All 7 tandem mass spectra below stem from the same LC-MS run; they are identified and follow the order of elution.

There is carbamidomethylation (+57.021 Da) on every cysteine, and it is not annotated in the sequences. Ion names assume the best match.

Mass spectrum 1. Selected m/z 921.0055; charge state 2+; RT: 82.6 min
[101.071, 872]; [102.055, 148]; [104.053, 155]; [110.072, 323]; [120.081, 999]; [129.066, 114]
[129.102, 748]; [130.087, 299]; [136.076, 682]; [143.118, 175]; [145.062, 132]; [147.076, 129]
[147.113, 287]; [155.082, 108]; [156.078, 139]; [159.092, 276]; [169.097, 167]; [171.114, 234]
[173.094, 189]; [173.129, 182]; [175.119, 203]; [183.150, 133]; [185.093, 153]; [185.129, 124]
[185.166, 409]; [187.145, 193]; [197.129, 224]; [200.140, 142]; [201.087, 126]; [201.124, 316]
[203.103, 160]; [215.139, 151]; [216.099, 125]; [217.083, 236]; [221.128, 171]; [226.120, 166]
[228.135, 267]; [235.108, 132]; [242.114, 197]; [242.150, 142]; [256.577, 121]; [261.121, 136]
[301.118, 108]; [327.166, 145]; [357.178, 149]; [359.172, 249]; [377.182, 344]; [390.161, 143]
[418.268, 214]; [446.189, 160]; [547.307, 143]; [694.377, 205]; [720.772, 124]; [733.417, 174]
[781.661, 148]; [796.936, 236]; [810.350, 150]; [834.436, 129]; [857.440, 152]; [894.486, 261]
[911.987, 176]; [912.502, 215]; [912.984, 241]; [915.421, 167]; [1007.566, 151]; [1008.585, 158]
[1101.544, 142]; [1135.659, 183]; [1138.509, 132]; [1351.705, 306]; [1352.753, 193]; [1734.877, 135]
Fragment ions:
m/z 101.071: immonium Q
m/z 102.055: immonium E
m/z 120.081: immonium F
m/z 129.102: y1-H2O
m/z 130.087: y1-NH3
m/z 147.113: y1
m/z 221.128: a2
m/z 357.178: int QLD
m/z 359.172: b3-H2O
m/z 377.182: b3
m/z 418.268: y4
m/z 547.307: y5
m/z 694.377: y6
m/z 796.936: y14^2+
m/z 834.436: b7
m/z 894.486: y8
m/z 911.987: precursor-H2O^2+
m/z 912.502: precursor-NH3^2+
m/z 1007.566: y9
m/z 1135.659: y10
Best match: FTQLDTKLSIFETGIK [almost certain, 99%]
Elemental formula: C85H137N19O26
Theoretical neutral mass: 1839.9982 Da
Error: -1.0 ppm
Bond coverage: 9 of 15
Termini: one end was not made by the enzyme

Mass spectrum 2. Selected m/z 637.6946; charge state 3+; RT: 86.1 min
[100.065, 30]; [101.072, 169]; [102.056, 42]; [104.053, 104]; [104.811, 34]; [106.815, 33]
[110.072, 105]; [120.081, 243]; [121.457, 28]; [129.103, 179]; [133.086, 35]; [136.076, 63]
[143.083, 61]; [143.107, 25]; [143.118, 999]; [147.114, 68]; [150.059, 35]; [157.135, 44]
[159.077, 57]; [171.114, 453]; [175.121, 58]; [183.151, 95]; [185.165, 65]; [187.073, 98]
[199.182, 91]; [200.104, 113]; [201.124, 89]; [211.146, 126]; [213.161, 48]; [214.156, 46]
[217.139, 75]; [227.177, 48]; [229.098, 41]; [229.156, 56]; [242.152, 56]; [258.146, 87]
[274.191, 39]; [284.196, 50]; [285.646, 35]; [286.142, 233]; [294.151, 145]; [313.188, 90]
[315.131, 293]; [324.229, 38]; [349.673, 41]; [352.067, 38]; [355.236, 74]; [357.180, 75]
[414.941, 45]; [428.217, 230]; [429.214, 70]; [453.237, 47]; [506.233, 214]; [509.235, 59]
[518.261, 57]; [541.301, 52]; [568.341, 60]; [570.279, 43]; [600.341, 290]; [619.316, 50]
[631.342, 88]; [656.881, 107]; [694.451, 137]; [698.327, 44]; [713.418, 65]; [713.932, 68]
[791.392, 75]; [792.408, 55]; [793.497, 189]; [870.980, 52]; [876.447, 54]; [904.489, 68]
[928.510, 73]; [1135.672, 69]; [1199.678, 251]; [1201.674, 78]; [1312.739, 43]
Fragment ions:
m/z 101.072: immonium Q
m/z 102.056: immonium E
m/z 104.053: immonium M
m/z 129.103: y1-H2O
m/z 143.118: a2
m/z 147.114: y1
m/z 159.077: int DA-CO
m/z 171.114: b2
m/z 183.151: int LP-CO
m/z 187.073: int DA
m/z 199.182: int LL-CO
m/z 200.104: int AQ
m/z 211.146: int LP
m/z 214.156: int QL-CO
m/z 227.177: int LL
m/z 242.152: int QL
m/z 258.146: a3
m/z 286.142: b3
m/z 294.151: y2
m/z 313.188: int AQL
m/z 315.131: int DAQ
m/z 324.229: int LLP
m/z 355.236: int QLL
m/z 357.180: b4
m/z 428.217: int DAQL
m/z 506.233: y4
m/z 568.341: y10-CH4SO^2+
m/z 600.341: y10^2+
m/z 619.316: y5
m/z 656.881: y11^2+
m/z 694.451: int PLIEKI
m/z 713.418: y12^2+
m/z 876.447: y7
m/z 1135.672: y10-CH4SO
m/z 1199.678: y10
m/z 1312.739: y11
Best match: AVDAQLLPLIEKIPDM[+15.9949]K via the M+1 peak [almost certain, 98%]
Elemental formula: C86H148N20O26S
Theoretical neutral mass: 1909.0594 Da
Bond coverage: 11 of 16

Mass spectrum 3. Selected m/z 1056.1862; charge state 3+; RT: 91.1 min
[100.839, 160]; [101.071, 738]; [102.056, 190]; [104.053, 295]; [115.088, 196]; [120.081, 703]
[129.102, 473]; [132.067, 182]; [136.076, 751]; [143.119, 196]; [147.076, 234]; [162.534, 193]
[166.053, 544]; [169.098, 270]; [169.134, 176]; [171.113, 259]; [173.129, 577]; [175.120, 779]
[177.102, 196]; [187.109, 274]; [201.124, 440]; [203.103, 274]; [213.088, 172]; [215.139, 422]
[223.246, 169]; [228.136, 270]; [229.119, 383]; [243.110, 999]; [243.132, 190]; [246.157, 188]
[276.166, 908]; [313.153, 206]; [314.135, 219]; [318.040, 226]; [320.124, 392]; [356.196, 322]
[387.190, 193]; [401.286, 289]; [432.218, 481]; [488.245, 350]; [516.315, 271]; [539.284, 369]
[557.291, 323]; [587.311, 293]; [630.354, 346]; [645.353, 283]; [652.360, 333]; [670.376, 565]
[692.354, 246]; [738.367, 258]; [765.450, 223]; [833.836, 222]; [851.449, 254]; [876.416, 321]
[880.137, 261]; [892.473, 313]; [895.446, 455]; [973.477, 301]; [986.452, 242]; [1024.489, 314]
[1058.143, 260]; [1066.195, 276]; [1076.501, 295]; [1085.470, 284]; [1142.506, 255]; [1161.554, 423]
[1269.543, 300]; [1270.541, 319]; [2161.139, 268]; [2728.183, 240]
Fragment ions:
m/z 101.071: immonium Q
m/z 102.056: immonium E
m/z 136.076: immonium Y
m/z 173.129: a2
m/z 175.120: y1
m/z 201.124: b2
m/z 313.153: int NPT
m/z 314.135: int PTD
m/z 387.190: b4
m/z 401.286: y3
m/z 516.315: y4
m/z 539.284: b6-H2O
m/z 557.291: b6
m/z 645.353: y5
m/z 652.360: b7-H2O
m/z 670.376: b7
m/z 765.450: b8-H2O
m/z 876.416: y15-H2O^2+
m/z 895.446: y7
m/z 986.452: y17^2+
m/z 1024.489: y8
m/z 1076.501: y19-H2O^2+
m/z 1142.506: y20^2+
Best match: TVADVALLVNPTDSISSNSEQESYEDLIR via the M+1 peak [highly likely, 90%]
Elemental formula: C134H217N35O53
Theoretical neutral mass: 3164.5361 Da
Bond coverage: 12 of 28

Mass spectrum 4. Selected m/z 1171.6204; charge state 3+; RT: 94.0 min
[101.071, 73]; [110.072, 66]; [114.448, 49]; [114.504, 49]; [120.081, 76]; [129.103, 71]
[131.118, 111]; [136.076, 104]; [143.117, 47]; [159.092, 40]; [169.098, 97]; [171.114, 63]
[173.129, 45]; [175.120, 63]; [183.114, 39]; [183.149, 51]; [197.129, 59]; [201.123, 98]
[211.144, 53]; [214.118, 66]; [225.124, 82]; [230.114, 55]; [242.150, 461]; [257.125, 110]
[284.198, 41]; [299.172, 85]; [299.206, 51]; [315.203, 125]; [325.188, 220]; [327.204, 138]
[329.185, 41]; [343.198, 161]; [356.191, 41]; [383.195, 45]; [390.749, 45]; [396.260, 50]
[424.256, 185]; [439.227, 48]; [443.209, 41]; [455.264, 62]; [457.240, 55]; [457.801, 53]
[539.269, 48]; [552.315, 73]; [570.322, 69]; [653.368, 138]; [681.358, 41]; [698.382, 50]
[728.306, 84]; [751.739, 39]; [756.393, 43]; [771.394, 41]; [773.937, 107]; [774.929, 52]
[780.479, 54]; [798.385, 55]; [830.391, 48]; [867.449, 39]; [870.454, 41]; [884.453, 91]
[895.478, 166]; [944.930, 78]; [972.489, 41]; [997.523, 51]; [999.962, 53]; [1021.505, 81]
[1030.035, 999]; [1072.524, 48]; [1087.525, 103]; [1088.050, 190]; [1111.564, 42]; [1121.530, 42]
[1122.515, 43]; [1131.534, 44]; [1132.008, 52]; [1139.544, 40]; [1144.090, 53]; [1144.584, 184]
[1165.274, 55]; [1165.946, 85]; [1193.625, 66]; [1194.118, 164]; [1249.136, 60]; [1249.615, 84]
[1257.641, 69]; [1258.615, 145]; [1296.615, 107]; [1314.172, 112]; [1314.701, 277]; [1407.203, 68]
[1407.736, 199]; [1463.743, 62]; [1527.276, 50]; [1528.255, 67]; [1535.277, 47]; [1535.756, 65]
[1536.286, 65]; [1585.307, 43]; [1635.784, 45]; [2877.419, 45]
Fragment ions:
m/z 101.071: immonium Q
m/z 159.092: immonium W
m/z 173.129: int TV-CO
m/z 175.120: y1
m/z 183.114: int TV-H2O
m/z 183.149: int PI-CO
m/z 197.129: int PV
m/z 201.123: int TV
m/z 211.144: int PI
m/z 225.124: b2-NH3
m/z 230.114: int QT
m/z 242.150: b2
m/z 257.125: int QQ
m/z 299.172: int LQG
m/z 315.203: a3
m/z 325.188: b3-H2O
m/z 343.198: b3
m/z 356.191: int VQQ
m/z 390.749: y7^2+
m/z 424.256: b4-H2O
m/z 455.264: y8^2+
m/z 457.240: int QTVQ
m/z 552.315: b5-H2O
m/z 570.322: b5
m/z 653.368: y12^2+
m/z 681.358: b6-NH3
m/z 698.382: b6
m/z 773.937: y14^2+
m/z 780.479: y7
m/z 867.449: b7-NH3
m/z 884.453: b7
m/z 895.478: y16^2+
m/z 972.489: y18-H2O^2+
m/z 1021.505: y19-NH3^2+
m/z 1030.035: y19^2+
m/z 1087.525: y20^2+
m/z 1144.090: y21^2+
m/z 1144.584: y21^2+ iso1
m/z 1165.274: precursor-NH3^3+
m/z 1193.625: y22^2+
m/z 1194.118: y22^2+ iso1
m/z 1249.136: y23-NH3^2+
m/z 1257.641: y23^2+
m/z 1314.172: y24^2+
m/z 1535.277: y27^2+
Best match: IQTVQQWLQVIDPGDQDLQGPIEEGPRPVVR via the M+2 peak [highly likely, 95%]
Elemental formula: C155H248N44O49
Theoretical neutral mass: 3509.8267 Da
Bond coverage: 17 of 30

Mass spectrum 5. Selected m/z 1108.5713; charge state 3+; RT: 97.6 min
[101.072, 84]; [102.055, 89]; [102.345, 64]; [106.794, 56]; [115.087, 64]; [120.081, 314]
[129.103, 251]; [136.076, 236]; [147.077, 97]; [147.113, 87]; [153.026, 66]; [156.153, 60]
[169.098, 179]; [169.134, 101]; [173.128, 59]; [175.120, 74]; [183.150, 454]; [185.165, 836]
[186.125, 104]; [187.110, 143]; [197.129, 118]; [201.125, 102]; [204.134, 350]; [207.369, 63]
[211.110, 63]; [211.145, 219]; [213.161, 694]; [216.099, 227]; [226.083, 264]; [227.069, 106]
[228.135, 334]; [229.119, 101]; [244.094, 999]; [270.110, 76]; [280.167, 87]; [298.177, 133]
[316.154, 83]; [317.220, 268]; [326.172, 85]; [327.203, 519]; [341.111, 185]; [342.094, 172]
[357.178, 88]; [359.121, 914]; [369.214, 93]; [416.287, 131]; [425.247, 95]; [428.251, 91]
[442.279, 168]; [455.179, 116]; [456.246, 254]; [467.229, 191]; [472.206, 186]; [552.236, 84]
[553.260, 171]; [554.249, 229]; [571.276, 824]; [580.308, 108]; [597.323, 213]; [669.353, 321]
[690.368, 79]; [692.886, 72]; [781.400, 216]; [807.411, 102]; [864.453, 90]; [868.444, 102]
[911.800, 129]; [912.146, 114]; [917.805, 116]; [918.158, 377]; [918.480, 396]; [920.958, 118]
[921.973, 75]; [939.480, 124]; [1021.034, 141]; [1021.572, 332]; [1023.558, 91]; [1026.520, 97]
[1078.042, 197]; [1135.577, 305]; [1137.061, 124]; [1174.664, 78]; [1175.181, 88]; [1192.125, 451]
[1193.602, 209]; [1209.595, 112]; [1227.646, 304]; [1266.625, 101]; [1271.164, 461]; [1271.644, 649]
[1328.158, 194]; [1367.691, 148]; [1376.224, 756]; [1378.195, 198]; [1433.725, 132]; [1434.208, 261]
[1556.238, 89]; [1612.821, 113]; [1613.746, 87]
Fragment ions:
m/z 102.055: immonium E
m/z 120.081: immonium F
m/z 129.103: y1-H2O
m/z 147.113: y1
m/z 173.128: int LS-CO
m/z 183.150: int PL-CO
m/z 185.165: a2
m/z 186.125: y2-H2O
m/z 187.110: y2-NH3
m/z 201.125: int LS
m/z 204.134: y2
m/z 211.145: int PL
m/z 213.161: b2
m/z 216.099: int NE-CO
m/z 226.083: int NE-H2O
m/z 228.135: int LN
m/z 229.119: int LD
m/z 244.094: int NE
m/z 280.167: int PLS-H2O
m/z 298.177: int PLS
m/z 317.220: y3
m/z 326.172: int DPL
m/z 327.203: b3
m/z 341.111: int NED-H2O
m/z 357.178: int LNE
m/z 359.121: int NED
m/z 369.214: int PLSA
m/z 416.287: y4
m/z 428.251: a4
m/z 456.246: b4
m/z 472.206: int LNED
m/z 553.260: b5-H2O
m/z 554.249: b5-NH3
m/z 571.276: b5
m/z 597.323: int PLSALD
m/z 781.400: b7
m/z 868.444: b8
m/z 920.958: y17^2+
m/z 939.480: b9
m/z 1021.034: y19^2+
m/z 1021.572: y10
m/z 1078.042: y20^2+
m/z 1135.577: y21^2+
m/z 1192.125: y22^2+
m/z 1227.646: y23^2+
m/z 1271.164: y24^2+
m/z 1328.158: b25-NH3^2+
m/z 1367.691: y26-NH3^2+
m/z 1376.224: y26^2+
m/z 1433.725: y27^2+
m/z 1612.821: y15
Best match: VLNEDPLSALDNSIDLSFLEDGRTGSFVIGK via the M+2 peak [almost certain, 99%]
Elemental formula: C146H233N37O51
Theoretical neutral mass: 3320.6776 Da
Bond coverage: 17 of 30

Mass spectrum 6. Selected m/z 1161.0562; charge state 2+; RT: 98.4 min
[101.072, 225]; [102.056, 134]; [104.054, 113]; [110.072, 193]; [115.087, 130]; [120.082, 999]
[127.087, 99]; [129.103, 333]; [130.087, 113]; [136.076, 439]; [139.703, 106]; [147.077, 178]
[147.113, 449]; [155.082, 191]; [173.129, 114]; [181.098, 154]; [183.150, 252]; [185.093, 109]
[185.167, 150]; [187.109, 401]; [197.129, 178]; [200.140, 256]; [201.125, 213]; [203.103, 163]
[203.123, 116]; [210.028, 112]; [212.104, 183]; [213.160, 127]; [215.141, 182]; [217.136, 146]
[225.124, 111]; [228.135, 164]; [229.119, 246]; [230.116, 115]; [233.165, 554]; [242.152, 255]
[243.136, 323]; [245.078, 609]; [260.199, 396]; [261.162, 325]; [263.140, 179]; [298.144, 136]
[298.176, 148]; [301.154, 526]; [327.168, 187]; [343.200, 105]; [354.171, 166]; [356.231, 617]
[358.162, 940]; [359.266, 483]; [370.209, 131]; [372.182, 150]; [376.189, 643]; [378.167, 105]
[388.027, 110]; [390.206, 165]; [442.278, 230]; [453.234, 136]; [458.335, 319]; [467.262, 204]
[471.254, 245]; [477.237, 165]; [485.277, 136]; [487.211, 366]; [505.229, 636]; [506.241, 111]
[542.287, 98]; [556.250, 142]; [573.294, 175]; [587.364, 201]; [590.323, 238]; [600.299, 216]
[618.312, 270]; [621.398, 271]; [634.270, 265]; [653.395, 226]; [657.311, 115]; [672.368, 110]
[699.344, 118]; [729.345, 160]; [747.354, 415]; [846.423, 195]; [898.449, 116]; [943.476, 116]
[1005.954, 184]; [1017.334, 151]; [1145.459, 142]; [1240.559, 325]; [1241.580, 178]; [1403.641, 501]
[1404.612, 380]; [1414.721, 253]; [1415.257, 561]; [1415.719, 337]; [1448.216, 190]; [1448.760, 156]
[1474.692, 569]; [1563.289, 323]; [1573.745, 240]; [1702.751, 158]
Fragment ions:
m/z 102.056: immonium E
m/z 104.054: immonium M
m/z 120.082: immonium F
m/z 129.103: y1-H2O
m/z 130.087: y1-NH3
m/z 136.076: immonium Y
m/z 147.113: y1
m/z 233.165: a2
m/z 260.199: y2
m/z 261.162: b2
m/z 358.162: int LDE
m/z 359.266: y3
m/z 376.189: b3
m/z 378.167: int DYV
m/z 458.335: y4
m/z 477.237: a4
m/z 487.211: b4-H2O
m/z 505.229: b4
m/z 590.323: a5
m/z 600.299: b5-H2O
m/z 618.312: b5
m/z 621.398: y5
m/z 729.345: b6-H2O
m/z 747.354: b6
m/z 846.423: b7
m/z 1240.559: y10
m/z 1403.641: y11
m/z 1474.692: y12
m/z 1573.745: y13
Best match: FLDELEVAYDEMEDYVVIK via the M+1 peak [almost certain, 99%]
Elemental formula: C106H158N20O36S
Theoretical neutral mass: 2319.0868 Da
Bond coverage: 13 of 18

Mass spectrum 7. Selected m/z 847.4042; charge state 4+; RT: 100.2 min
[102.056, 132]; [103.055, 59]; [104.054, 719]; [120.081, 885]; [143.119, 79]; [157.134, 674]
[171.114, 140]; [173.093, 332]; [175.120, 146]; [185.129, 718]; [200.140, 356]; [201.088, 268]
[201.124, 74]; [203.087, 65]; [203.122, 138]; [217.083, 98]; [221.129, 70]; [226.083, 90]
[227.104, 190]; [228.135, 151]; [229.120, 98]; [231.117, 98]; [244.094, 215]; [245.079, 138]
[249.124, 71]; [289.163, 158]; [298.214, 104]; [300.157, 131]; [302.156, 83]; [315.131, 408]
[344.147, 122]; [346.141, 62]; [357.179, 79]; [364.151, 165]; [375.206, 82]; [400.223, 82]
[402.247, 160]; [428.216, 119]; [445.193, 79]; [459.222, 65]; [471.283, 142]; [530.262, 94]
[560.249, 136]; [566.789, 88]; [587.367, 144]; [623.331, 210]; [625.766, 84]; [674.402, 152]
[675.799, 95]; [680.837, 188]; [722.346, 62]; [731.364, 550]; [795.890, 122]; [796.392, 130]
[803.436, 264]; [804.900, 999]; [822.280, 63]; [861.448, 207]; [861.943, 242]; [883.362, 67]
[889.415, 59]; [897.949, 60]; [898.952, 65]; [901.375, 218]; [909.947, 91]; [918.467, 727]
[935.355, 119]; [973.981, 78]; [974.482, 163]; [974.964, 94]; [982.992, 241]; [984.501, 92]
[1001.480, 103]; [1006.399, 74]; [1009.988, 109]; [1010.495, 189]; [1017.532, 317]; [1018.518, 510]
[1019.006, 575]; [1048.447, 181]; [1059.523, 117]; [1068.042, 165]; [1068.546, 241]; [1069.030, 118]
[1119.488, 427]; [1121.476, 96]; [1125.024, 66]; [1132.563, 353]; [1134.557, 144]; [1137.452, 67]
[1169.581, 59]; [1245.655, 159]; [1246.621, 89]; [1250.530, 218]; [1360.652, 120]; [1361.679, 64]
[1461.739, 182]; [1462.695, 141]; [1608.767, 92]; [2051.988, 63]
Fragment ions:
m/z 102.056: immonium E
m/z 104.054: immonium M
m/z 120.081: immonium F
m/z 143.119: int VA-CO
m/z 157.134: a2
m/z 171.114: int VA
m/z 173.093: int AE-CO
m/z 175.120: y1
m/z 185.129: b2
m/z 200.140: int NL-CO
m/z 201.088: int AE
m/z 201.124: int LD-CO
m/z 203.087: int AM
m/z 203.122: int MV-CO
m/z 217.083: int TD
m/z 221.129: int FT-CO
m/z 226.083: int EN-H2O
m/z 228.135: int NL
m/z 229.120: int LD
m/z 231.117: int MV
m/z 244.094: int EN
m/z 245.079: int DE
m/z 249.124: int FT
m/z 289.163: y2
m/z 298.214: b3
m/z 300.157: int VAE
m/z 302.156: int AMV
m/z 315.131: int AEN
m/z 344.147: int LDD
m/z 346.141: int FTD-H2O
m/z 357.179: int ENL
m/z 364.151: int FTD
m/z 375.206: int NLF
m/z 402.247: y3
m/z 428.216: int AENL
m/z 445.193: int TDLD
m/z 566.789: y10^2+
m/z 587.367: y5
m/z 623.331: y11^2+
m/z 674.402: y6
m/z 680.837: y12^2+
m/z 722.346: y13-H2O^2+
m/z 731.364: y13^2+
m/z 795.890: y14-H2O^2+
m/z 796.392: y14-NH3^2+
m/z 803.436: y7
m/z 804.900: y14^2+
m/z 861.448: y15^2+
m/z 861.943: y15^2+ iso1
m/z 883.362: b8-H2O
m/z 901.375: b8
m/z 909.947: y16-NH3^2+
m/z 918.467: y8
m/z 973.981: y17-H2O^2+
m/z 974.482: y17-NH3^2+
m/z 982.992: y17^2+
m/z 1009.988: y18-NH3^2+
m/z 1010.495: y18-NH3^2+ iso1
m/z 1017.532: y9
m/z 1018.518: y18^2+
m/z 1048.447: b9
m/z 1059.523: y19-NH3^2+
m/z 1068.042: y19^2+
m/z 1068.546: y19^2+ iso1
m/z 1119.488: b10
m/z 1125.024: y20-NH3^2+
m/z 1132.563: y10
m/z 1245.655: y11
m/z 1250.530: b11
m/z 1360.652: y12
m/z 1461.739: y13
m/z 1608.767: y14
Best match: ALLDDEDEFAMVAENLFTDLDVDESGKLNR via the M+2 peak [almost certain, 99%]
Elemental formula: C145H226N36O55S
Theoretical neutral mass: 3383.5715 Da
Bond coverage: 22 of 29

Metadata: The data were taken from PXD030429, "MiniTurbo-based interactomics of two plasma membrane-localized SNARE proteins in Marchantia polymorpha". Origin (species): Marchantia polymorpha. Digestion was done with trypsin. Fragmentation by HCD; spectra measured on Q Exactive.